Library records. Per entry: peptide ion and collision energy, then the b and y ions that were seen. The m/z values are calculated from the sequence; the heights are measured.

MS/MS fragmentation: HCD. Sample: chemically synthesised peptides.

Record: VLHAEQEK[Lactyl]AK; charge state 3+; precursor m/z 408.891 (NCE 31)
147.113 100 y1
209.637 2 y3²⁺
211.132 3 b4²⁺
213.160 3 b2
218.150 47 y2
274.158 8 y4²⁺
275.653 10 b5²⁺
338.187 9 y5²⁺
350.219 16 b3
418.266 63 y3
421.256 21 b4
438.227 9 y7²⁺
504.261 14 b8²⁺
506.757 56 y8²⁺
547.309 56 y4
550.298 16 b5
563.299 66 y9²⁺
675.367 20 y5
804.410 6 y6
807.400 13 b7
875.447 26 y7
1007.516 2 b8

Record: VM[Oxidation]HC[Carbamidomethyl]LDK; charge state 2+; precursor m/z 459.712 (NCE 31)
147.113 100 y1
247.111 39 b2
262.140 40 y2
375.224 21 y3
384.170 21 b3
535.254 4 y4

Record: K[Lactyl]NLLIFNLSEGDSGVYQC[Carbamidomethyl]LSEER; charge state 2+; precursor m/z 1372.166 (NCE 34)
175.119 50 y1
304.162 23 y2
315.166 58 b2
428.250 100 b3
520.236 19 y4
541.334 26 b4

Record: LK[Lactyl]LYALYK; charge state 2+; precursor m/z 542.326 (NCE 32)
147.113 39 y1
310.176 46 y2
314.207 45 b2
329.184 4 y5²⁺
423.260 16 y3
427.292 8 b3
485.784 6 y7²⁺
494.297 16 y4
590.355 3 b4
657.361 23 y5
661.392 8 b5
770.445 100 y6
937.539 1 b7
970.561 26 y7

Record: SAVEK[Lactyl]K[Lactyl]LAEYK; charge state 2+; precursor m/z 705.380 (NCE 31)
147.113 70 y1
159.076 100 b2
258.145 43 b3
310.176 90 y2
387.187 22 b4
394.213 2 b6²⁺
439.219 33 y3
450.755 2 b7²⁺
510.256 68 y4
576.811 4 y8²⁺
587.304 13 b5
623.340 49 y5
626.345 17 y9²⁺
787.420 8 b6
823.456 65 y6
971.541 5 b8
1023.572 64 y7
1100.583 3 b9
1152.615 61 y8
1251.683 26 y9